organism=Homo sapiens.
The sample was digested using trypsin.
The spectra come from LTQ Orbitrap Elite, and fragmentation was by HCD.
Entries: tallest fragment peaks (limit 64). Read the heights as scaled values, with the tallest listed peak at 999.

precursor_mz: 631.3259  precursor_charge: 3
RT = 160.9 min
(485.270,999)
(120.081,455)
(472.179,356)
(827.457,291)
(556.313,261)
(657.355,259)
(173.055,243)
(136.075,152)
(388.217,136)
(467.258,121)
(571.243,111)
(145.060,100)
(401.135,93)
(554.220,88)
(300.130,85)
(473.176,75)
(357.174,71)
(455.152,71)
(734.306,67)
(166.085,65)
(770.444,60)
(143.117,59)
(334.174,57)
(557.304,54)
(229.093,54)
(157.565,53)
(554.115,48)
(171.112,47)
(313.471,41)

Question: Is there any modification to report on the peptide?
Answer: Yes. What should be reported: carbamylation on the N-terminus.

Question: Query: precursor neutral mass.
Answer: Multiplying (m/z − 1.00728) by 3 gives a neutral mass of 1890.956 Da.

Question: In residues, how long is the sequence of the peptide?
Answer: Length: 18 residues.

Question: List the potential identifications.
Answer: [Carbamyl]-ENNAVYAFLGLTAPPGSK
Conf.: very likely, 90%
Could also be: n/a

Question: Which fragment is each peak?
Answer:
- immonium F, 120.081
- immonium Y, 136.075
- internal AV-CO, 143.117
- a1, 145.060
- internal AV, 171.112
- b1, 173.055
- internal NN, 229.093
- internal NNA, 300.130
- internal AVY, 334.174
- y4, 388.217
- b3, 401.135
- b4-NH3, 455.152
- y5-H2O, 467.258
- b4, 472.179
- y5, 485.270
- b5-NH3, 554.220
- y6, 556.313
- b5, 571.243
- y7, 657.355
- b6, 734.306
- y8, 770.444
- y9, 827.457

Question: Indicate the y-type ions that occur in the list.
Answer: y4, y5, y6, y7, y8 and y9.

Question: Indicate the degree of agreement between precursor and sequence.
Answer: The error is +4.4 ppm relative to the theoretical m/z of 631.3231.